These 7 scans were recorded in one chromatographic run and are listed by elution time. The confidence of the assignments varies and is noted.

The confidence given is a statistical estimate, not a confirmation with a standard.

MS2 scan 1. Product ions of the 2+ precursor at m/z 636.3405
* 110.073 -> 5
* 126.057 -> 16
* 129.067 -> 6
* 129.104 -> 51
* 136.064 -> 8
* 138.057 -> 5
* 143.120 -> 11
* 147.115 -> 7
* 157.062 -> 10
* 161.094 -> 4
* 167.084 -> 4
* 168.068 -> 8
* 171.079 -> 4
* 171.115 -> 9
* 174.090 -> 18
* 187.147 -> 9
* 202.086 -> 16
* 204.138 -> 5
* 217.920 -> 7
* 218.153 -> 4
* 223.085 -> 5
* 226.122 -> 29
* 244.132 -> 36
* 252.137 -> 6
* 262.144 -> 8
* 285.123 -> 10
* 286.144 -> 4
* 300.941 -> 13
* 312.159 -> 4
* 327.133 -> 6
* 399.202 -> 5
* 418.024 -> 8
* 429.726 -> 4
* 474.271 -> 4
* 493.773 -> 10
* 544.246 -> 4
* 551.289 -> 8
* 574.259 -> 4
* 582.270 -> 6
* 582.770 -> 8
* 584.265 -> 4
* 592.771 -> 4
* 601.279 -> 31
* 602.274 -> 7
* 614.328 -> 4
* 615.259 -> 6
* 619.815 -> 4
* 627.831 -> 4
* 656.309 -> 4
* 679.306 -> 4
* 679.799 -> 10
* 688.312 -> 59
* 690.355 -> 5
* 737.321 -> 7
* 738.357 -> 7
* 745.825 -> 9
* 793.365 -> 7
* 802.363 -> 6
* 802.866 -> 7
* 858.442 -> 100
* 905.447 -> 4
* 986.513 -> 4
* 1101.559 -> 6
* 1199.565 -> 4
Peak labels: 143.120 a2; 171.115 b2; 286.144 b3; 429.726 y8 2+; 474.271 y4; 493.773 y9 2+; 551.289 y10 2+; 627.831 precursor-NH3 2+; 690.355 y6; 858.442 y8; 1101.559 y10
Match: AVDKPASETTPR (highly likely, 90%)
Elemental formula: C53H90N16O20
Precursor error: +11.6 ppm
Order taken from the database: A1-V2, P5-A6, S7-E8, T9-R12

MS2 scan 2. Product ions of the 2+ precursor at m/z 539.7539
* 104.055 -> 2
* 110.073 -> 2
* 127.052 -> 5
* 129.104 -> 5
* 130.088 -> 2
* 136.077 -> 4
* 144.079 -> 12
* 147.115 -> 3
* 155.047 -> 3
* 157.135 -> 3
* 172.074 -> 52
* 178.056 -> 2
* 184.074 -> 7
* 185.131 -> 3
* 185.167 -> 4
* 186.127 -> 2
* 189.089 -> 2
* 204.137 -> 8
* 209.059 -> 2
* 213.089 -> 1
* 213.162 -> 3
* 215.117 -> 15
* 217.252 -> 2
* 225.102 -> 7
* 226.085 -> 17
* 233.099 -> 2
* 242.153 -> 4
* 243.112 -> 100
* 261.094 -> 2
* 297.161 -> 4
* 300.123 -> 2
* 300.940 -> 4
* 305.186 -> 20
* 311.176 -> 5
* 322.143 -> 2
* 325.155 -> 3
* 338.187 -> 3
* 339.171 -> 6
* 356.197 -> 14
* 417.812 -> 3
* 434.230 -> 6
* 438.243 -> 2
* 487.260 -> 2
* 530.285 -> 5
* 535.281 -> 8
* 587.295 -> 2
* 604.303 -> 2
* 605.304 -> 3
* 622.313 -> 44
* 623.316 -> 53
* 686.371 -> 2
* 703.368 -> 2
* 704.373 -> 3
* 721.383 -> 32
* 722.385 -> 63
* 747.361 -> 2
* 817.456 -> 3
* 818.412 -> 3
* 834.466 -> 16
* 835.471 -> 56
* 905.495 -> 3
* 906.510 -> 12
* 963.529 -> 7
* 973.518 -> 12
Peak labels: 104.055 imm. M; 233.099 a2; 261.094 b2; 747.361 y6
Match: MEANNMNVR (more likely than not, 70%)

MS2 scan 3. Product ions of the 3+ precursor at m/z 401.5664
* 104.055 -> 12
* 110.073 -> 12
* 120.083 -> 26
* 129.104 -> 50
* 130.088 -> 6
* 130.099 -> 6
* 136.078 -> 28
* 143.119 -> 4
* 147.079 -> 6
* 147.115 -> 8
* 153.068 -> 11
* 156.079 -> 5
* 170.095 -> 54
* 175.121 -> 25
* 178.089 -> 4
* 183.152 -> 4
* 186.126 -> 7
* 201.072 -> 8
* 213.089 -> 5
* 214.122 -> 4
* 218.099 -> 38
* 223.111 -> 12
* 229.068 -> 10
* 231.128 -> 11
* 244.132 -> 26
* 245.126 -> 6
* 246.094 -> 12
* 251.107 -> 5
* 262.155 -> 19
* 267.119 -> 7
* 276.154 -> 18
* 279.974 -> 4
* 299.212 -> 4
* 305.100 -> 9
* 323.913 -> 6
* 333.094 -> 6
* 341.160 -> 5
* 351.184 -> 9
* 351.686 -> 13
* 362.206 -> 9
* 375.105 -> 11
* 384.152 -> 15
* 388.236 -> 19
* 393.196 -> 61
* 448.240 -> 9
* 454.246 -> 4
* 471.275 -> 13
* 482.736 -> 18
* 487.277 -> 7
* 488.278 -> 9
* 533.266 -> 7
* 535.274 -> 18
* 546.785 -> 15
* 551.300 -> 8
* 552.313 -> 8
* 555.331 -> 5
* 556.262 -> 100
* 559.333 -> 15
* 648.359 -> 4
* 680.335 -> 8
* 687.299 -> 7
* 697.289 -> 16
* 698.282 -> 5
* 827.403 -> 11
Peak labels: 104.055 imm. M; 175.121 y1; 388.236 y3; 471.275 y4-CH4SO; 535.274 y4; 552.313 y9 2+; 555.331 b5; 648.359 y5
Match: VKNVNIM(+15.99)NVR (highly likely, 90%)
Elemental formula: C50H91N17O15S
Precursor error: +14.3 ppm
Order taken from the database: K2-N5, N8-V9

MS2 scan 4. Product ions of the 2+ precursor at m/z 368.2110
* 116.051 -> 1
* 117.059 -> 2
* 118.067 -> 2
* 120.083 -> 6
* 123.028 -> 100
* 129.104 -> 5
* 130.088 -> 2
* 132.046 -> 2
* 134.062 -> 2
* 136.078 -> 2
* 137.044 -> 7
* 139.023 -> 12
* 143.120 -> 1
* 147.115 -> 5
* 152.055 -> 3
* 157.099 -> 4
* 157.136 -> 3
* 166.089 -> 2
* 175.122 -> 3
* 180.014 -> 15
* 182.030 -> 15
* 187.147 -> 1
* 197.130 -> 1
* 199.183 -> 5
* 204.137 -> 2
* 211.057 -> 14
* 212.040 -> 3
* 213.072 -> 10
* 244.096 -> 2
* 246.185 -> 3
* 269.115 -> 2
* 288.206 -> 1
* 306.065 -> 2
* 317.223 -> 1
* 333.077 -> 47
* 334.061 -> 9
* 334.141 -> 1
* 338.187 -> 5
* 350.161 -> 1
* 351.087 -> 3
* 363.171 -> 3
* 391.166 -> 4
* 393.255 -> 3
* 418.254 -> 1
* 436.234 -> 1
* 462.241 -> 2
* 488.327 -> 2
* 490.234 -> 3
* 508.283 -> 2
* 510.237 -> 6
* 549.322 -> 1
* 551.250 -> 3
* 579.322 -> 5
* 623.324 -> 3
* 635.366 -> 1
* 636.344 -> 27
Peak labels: 120.083 imm. F; 129.104 a2; 130.088 y1-NH3; 147.115 y1; 157.099 b2; 246.185 y2; 393.255 y3; 462.241 a5; 490.234 b5; 508.283 y4; 579.322 y5; 636.344 y6
Match: VGADFVK (almost certain, 99%)
Elemental formula: C34H54N8O10
Precursor error: +15.2 ppm
Order taken from the database: none

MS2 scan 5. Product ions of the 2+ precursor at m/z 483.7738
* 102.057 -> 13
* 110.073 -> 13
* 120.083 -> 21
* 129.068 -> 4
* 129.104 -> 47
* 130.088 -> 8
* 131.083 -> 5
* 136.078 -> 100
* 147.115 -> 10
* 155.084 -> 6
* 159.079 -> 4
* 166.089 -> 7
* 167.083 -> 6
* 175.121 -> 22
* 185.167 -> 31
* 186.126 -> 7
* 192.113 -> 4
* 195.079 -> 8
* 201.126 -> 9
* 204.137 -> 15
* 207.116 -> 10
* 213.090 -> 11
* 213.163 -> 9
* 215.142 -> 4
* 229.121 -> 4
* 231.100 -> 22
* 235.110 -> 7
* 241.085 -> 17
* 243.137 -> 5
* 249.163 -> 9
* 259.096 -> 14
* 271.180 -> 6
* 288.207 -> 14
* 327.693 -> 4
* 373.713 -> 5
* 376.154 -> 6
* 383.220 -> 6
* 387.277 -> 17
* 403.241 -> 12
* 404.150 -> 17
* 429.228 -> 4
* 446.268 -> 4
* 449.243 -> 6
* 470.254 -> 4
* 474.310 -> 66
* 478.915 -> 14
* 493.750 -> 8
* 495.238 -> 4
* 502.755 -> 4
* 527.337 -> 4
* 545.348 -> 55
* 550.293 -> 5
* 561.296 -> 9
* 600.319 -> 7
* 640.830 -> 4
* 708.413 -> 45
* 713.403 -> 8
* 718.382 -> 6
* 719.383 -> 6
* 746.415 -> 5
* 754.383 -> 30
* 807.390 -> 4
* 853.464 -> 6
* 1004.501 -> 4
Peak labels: 120.083 imm. F; 129.104 y1-H2O; 130.088 y1-NH3; 147.115 y1; 185.167 a2; 213.163 b2; 449.243 y4; 550.293 y5; 754.383 y7
Match: IVGFTTNSK (highly likely, 90%)
Elemental formula: C43H71N11O14
Precursor error: +15.3 ppm
Order taken from the database: I1-V2, G3-F4, T6-S8
Probably mixed in: EEYASVIR, charge 2, m/z 483.75; its peaks: 175.121 y1; 259.096 b2; 288.207 y2; 387.277 y3; 474.310 y4; 545.348 y5; 708.413 y6

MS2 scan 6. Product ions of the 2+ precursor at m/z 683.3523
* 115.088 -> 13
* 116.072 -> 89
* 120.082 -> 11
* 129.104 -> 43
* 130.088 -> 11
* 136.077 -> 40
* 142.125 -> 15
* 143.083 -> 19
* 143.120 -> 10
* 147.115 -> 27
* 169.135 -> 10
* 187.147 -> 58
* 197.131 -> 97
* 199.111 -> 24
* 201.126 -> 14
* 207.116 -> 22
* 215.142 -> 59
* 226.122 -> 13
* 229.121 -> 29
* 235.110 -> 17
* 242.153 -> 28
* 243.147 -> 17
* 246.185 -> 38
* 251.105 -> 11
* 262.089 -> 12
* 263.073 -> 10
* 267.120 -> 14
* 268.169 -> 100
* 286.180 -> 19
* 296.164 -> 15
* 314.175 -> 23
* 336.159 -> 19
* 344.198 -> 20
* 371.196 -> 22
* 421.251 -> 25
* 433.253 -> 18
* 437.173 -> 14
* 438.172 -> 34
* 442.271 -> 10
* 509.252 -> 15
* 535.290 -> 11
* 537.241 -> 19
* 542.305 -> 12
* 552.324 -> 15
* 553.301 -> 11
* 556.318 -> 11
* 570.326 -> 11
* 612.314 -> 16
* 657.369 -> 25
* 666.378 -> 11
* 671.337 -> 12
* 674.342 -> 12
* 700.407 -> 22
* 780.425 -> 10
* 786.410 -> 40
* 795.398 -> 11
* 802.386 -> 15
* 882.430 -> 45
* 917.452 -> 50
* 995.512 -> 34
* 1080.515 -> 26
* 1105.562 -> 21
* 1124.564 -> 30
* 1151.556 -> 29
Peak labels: 115.088 a2; 120.082 imm. F; 129.104 y1-H2O; 130.088 y1-NH3; 143.083 b2; 147.115 y1; 242.153 b3; 371.196 b4; 553.301 b6-H2O; 612.314 y10 2+; 795.398 y6; 882.430 y7; 995.512 y8; 1124.564 y9
Match: AAVELSEEDFKK (highly likely, 90%)
Elemental formula: C60H96N14O22
Precursor error: +5.6 ppm
Order taken from the database: E7-K11

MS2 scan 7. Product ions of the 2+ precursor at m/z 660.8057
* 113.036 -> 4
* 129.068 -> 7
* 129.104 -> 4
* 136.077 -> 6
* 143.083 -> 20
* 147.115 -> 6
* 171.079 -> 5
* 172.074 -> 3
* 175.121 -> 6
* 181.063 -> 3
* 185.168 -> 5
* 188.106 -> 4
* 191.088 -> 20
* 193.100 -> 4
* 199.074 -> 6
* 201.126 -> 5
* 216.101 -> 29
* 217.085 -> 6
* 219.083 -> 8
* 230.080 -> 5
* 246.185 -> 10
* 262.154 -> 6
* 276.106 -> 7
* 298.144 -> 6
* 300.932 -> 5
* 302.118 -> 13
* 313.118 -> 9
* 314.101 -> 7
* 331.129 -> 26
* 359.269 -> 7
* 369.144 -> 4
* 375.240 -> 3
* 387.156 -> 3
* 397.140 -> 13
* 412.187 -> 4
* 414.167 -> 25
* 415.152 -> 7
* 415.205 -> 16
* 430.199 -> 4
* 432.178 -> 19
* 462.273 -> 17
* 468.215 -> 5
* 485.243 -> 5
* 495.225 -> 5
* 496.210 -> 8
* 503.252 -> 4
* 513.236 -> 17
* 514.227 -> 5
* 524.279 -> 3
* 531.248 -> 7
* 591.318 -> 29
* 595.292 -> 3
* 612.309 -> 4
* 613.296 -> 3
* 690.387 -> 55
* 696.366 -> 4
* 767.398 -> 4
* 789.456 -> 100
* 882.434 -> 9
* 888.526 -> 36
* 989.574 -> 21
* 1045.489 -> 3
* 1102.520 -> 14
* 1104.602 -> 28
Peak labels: 129.104 y1-H2O; 136.077 imm. Y; 147.115 y1; 191.088 a2; 219.083 b2; 276.106 b3; 524.279 y4; 696.366 y6; 767.398 y7; 882.434 y8; 1045.489 y9; 1102.520 y10
Match: SMGYDATATFEK (highly likely, 90%)
Elemental formula: C57H85N13O21S
Precursor error: +20.0 ppm
Order taken from the database: S1-M2, T7-A8, T9-E11
Probably mixed in: TNDTVVVESISR, charge 2, m/z 660.35; its peaks: 175.121 y1; 216.101 b2; 262.154 y2; 331.129 b3; 375.240 y3; 432.178 b4; 462.273 y4; 531.248 b5; 591.318 y5; 690.387 y6; 789.456 y7; 888.526 y8; 989.574 y9; 1104.602 y10

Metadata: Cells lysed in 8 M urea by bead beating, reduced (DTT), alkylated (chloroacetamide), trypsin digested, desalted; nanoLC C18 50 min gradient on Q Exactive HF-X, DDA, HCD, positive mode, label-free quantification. Experimental condition: material: bacterial cells; medium: meat simulation medium; time: exponential growth phase. The protease here was trypsin. Tandem mass spectra were obtained on Q Exactive HF-X by means of HCD fragmentation.